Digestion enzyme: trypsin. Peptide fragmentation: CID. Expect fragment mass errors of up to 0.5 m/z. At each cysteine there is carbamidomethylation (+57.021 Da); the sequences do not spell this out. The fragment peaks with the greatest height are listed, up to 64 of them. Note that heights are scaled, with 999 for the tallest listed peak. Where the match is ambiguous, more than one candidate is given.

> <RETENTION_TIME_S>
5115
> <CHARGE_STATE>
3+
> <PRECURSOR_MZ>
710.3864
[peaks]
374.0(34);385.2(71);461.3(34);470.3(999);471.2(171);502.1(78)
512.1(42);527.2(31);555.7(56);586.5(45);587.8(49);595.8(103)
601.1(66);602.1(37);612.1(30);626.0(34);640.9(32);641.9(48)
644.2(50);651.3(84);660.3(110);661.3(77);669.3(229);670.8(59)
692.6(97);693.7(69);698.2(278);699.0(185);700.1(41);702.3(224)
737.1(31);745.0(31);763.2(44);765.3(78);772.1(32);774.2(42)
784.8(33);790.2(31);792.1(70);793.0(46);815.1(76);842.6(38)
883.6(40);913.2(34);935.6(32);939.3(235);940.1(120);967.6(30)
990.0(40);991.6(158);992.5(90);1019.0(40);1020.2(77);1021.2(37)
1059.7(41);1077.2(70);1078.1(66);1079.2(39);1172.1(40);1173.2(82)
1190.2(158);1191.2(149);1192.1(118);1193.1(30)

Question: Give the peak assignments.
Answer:
  374.0 y(3)
  502.1 y(4)
  601.1 y(5)
  939.3 y(8)
  470.3 y(8)++
  669.3 y(12)++
  792.1 b(8)
  1020.2 b(10)
  1077.2 b(11)
  1190.2 b(12)
  595.8 b(12)++
  991.6 b(19)++
  660.3 y(12)-H2O++
  774.2 b(8)-H2O
  793.0 b(8) 13C
  940.1 y(8) 13C
  1021.2 b(10) 13C
  1191.2 b(12) 13C

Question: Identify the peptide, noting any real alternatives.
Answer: {"GTFGAQMVDLGLPQIVQNLK": "99%"}

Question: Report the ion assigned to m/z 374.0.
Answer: mz=374.0; ion=y(3); description=the last 3 residues (NLK), charge 1+